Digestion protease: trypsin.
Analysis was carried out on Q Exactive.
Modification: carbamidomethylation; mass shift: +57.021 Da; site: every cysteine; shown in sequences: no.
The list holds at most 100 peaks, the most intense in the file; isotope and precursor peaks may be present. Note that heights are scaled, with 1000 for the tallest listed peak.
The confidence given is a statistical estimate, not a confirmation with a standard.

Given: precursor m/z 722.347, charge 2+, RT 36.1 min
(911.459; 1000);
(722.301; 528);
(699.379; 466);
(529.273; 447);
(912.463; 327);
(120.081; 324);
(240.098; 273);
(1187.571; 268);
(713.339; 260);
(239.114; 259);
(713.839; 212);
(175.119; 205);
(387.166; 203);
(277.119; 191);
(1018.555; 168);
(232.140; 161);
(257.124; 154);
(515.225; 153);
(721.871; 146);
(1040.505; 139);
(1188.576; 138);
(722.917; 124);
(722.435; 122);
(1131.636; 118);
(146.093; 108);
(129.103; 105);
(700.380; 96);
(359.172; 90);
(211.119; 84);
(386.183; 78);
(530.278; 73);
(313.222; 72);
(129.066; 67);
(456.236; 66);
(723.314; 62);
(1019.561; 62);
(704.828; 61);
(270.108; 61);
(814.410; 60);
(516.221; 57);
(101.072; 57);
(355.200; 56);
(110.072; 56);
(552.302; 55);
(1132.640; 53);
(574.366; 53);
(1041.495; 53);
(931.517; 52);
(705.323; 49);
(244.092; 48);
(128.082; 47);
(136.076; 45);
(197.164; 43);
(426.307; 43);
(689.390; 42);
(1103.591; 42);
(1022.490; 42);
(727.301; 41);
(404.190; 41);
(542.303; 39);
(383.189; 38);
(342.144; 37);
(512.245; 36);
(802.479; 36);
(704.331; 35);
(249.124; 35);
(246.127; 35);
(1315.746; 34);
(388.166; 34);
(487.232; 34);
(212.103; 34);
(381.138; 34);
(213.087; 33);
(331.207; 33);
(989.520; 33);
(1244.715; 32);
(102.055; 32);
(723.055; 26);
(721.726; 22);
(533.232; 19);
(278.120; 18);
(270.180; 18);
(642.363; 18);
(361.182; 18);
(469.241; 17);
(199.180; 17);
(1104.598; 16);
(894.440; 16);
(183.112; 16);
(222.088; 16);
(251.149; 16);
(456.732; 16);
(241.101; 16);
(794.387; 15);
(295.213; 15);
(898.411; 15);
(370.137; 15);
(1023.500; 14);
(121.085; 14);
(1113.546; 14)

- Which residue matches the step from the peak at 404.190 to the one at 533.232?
  For a gap of 129.042, the match is glutamate (E), with residue mass 129.043.

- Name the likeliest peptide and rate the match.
  QQFEPDGLPAEGR (99%)

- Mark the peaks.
  175.119 (y1), 232.140 (y2), 361.182 (y3), 529.273 (y5), 642.363 (y6), 699.379 (y7), 814.410 (y8), 911.459 (y9), 456.236 (y9²⁺), 1040.505 (y10), 1187.571 (y11), 257.124 (b2), 404.190 (b3), 533.232 (b4), 512.245 (y5-NH3), 894.440 (y9-NH3), 1022.490 (y10-H2O), 239.114 (b2-H2O), 240.098 (b2-NH3), 386.183 (b3-H2O), 387.166 (b3-NH3), 515.225 (b4-H2O), 727.301 (b6-H2O), 101.072 (a1), 713.339 (parent-H2O²⁺), 213.087 (int PD), 249.124 (int FE-CO), 270.108 (int PDG), 277.119 (int FE), 102.055 (immonium E), 120.081 (immonium F), 121.085 (immonium F isotope), 241.101 (b2-NH3 isotope), 278.120 (int FE isotope), 388.166 (b3-NH3 isotope), 530.278 (y5 isotope), 700.380 (y7 isotope), 713.839 (parent-H2O²⁺ isotope), 912.463 (y9 isotope), 1023.500 (y10-H2O isotope), 1188.576 (y11 isotope)

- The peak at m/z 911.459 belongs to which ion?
  m/z 911.459 corresponds to y9, i.e. the last 9 residues (PDGLPAEGR), charge 1+.